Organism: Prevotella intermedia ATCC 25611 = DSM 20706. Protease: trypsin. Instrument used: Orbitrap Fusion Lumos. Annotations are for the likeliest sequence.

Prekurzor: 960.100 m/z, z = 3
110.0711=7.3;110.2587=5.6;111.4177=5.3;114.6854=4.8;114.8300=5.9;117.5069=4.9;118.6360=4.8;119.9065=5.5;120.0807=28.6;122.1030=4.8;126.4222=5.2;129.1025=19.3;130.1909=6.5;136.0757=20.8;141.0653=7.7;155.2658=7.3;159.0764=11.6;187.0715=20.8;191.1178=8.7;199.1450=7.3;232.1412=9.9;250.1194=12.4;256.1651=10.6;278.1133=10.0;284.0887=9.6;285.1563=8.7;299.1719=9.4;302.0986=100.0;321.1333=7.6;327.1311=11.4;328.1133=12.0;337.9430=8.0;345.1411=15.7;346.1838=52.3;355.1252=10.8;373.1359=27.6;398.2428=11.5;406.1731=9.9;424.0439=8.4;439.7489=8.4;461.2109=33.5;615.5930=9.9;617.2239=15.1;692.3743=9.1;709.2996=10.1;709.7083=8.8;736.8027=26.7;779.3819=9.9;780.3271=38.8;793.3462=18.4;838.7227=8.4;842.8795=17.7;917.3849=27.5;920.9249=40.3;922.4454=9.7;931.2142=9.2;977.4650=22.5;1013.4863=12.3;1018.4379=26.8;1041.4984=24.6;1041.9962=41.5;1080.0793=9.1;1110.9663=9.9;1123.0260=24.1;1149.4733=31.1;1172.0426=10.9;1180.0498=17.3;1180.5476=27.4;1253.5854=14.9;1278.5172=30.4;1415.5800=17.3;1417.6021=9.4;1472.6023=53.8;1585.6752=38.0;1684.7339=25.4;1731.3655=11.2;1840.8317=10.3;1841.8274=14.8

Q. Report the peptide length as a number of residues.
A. It has 27 residues.

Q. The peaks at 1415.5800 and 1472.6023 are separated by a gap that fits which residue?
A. The distance between the peaks is 57.0223, which fits the residue mass of glycine (G), 57.0215.

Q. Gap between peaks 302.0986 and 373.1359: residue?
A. Taking the difference yields 71.0373, in agreement with alanine (A), residue mass 71.0371.

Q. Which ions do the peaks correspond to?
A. y2 (232.1412) | y3 (346.1838) | y4 (461.2109) | y7 (780.3271) | y8 (917.3849) | y9 (1018.4379) | y10 (1149.4733) | y11 (1278.5172) | y12 (1415.5800) | y13 (1472.6023) | y13^2+ (736.8027) | y14 (1585.6752) | y14^2+ (793.3462) | y15^2+ (842.8795) | y17 (1840.8317) | y17^2+ (920.9249) | y18^2+ (977.4650) | y20^2+ (1041.4984) | y21^2+ (1123.0260) | y22^2+ (1180.0498) | y23^2+ (1253.5854) | b2 (187.0715) | b3 (302.0986) | b4 (373.1359) | b3-H2O (284.0887) | b4-H2O (355.1252) | b6-NH3 (617.2239) | a2 (159.0764) | a4 (345.1411) | VV internal (199.1450) | NY-CO internal (250.1194) | GVV internal (256.1651) | NY internal (278.1133) | GAIG internal (299.1719) | NYGA internal (406.1731) | H immonium (110.0711) | F immonium (120.0807) | Y immonium (136.0757) | y20^2+ 13C (1041.9962) | y22^2+ 13C (1180.5476) | y17 13C (1841.8274)

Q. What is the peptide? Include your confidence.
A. {"ADDAFNYGAIGVVIGHEMTHGFDDNGR": "99%"}

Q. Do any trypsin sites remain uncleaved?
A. Zero missed sites.

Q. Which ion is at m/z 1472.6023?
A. m/z: 1472.6023 | Ion: y13 | Description: the last 13 residues (GHEMTHGFDDNGR), charge 1+